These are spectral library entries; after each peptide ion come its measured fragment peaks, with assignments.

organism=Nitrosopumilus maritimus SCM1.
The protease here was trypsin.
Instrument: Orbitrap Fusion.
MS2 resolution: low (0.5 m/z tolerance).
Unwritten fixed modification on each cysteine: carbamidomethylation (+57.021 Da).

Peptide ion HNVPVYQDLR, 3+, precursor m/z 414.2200
(129.17 10),
(130.13 7),
(136.16 92) Y immonium,
(137.14 8),
(147.12 14),
(175.19 22) y1+,
(201.17 8),
(226.19 13),
(252.15 38) b2+,
(253.17 7),
(258.18 7),
(276.24 7),
(288.30 89) y2+,
(289.27 14),
(325.24 10),
(333.23 34) b3-H2O+,
(334.21 9),
(351.23 100) b3+,
(352.22 19) b3+ M+1,
(357.26 43),
(357.75 19),
(403.28 22) y3+,
(438.32 7),
(448.29 15) b4+,
(454.21 7),
(476.33 8),
(488.36 9),
(514.34 29) y4-NH3+,
(519.34 8) a5+,
(531.39 39) y4+,
(532.33 12) y4+ M+1,
(547.34 32) b5+,
(548.38 12) b5+ M+1,
(567.32 10),
(600.43 7),
(616.41 8),
(694.39 47) y5+,
(695.40 20) y5+ M+1,
(713.46 30),
(714.49 10)
Est. probability: 99%

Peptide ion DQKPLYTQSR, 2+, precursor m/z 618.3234
(129.12 34),
(133.06 6),
(136.03 11) Y immonium,
(187.13 4),
(203.09 5),
(215.15 4),
(227.05 3) b2-NH3+,
(239.16 5),
(240.15 8),
(244.09 13) b2+,
(279.15 3),
(337.20 6),
(355.20 3) b3-NH3+,
(387.20 4),
(432.77 4) y7++,
(481.17 3),
(491.23 4) y4+,
(496.79 10) y8++,
(497.33 7),
(517.79 4),
(552.39 5),
(609.85 4),
(636.36 3) y5-H2O+,
(643.35 10),
(654.37 7) y5+,
(707.40 6),
(756.46 8),
(767.45 4) y6+,
(778.44 5),
(849.47 4),
(864.55 100) y7+,
(865.54 44) y7+ M+1,
(871.48 11),
(992.56 4) y8+,
(993.58 3) y8+ M+1,
(1021.55 10),
(1022.46 7),
(1034.56 4),
(1150.59 10),
(1151.60 6)
Est. probability: 99%

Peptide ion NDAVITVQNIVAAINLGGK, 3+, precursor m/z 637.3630
(171.11 26),
(173.15 18),
(175.14 25),
(185.10 33),
(201.12 32),
(213.12 25) b2-NH3+,
(230.13 33) b2+,
(301.17 60) b3+,
(304.16 89),
(305.21 21),
(400.23 42) b4+,
(419.20 19),
(488.27 35) y5+,
(513.19 17) b5+,
(518.32 66),
(519.28 18),
(556.29 22),
(601.43 22) y6+,
(615.34 20),
(617.36 24),
(672.44 35) y7+,
(674.32 100),
(675.38 34),
(705.40 19),
(743.44 56) y8+,
(743.77 20),
(744.41 27),
(787.43 31),
(788.49 18),
(842.54 84) y9+,
(843.53 37) y9+ M+1,
(875.48 42),
(902.45 26),
(955.56 27) b9+ or y10+,
(1060.71 22),
(1075.58 23),
(1121.50 38),
(1122.46 23),
(1291.58 18),
(1292.59 19)
Est. probability: 99%

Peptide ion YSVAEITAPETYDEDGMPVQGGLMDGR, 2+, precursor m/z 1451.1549
(201.13 8),
(232.12 16) y2+,
(314.14 7),
(332.18 10) b3-H2O+,
(347.20 9) y3+,
(369.20 10),
(397.23 10),
(415.24 10),
(421.23 8) b4+,
(478.28 7) y4+,
(482.25 11),
(486.28 14),
(504.31 12),
(532.24 14) b5-H2O+,
(550.26 13) b5+,
(565.35 10),
(575.26 14),
(618.40 8),
(636.37 16),
(645.38 12) b6-H2O+,
(654.37 15),
(663.37 11) b6+,
(704.35 29),
(705.38 29) y7+,
(706.36 8) y7+ M+1,
(718.39 7),
(722.31 13) y14-H2O++,
(746.41 12) b7-H2O+,
(817.40 19) b8-H2O+,
(833.42 23) y8+,
(835.46 13) b8+,
(1029.56 100) y10+,
(1030.57 35) y10+ M+1,
(1034.01 12) y19++,
(1217.62 26) y12+,
(1218.61 15) y12+ M+1,
(1332.67 7) y13+,
(1461.75 10) y14+,
(1576.73 7) y15+,
(1577.72 9) y15+ M+1
Est. probability: 99%

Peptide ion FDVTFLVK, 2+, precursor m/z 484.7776
(120.14 100),
(121.12 8),
(129.15 6) y1-H2O+,
(130.12 5),
(136.13 4),
(147.20 10) y1+,
(159.14 3),
(191.18 6),
(201.16 6),
(217.19 21),
(218.20 5),
(221.19 4),
(235.18 30) a2+,
(236.15 3),
(246.24 13) y2+,
(249.18 7),
(261.23 4),
(263.13 27) b2+,
(264.14 4),
(298.19 3),
(316.22 4),
(330.19 8),
(348.23 4),
(359.32 8) y3+,
(360.27 3),
(362.24 13) b3+,
(433.31 4),
(445.27 7) b4-H2O+,
(461.31 12),
(462.27 4),
(463.30 6) b4+,
(506.43 11) y4+,
(507.36 4) y4+ M+1,
(576.33 7),
(607.46 28) y5+,
(608.45 10) y5+ M+1,
(706.54 39) y6+,
(707.50 19) y6+ M+1,
(821.57 34) y7+,
(822.52 19) b7+
Est. probability: 99%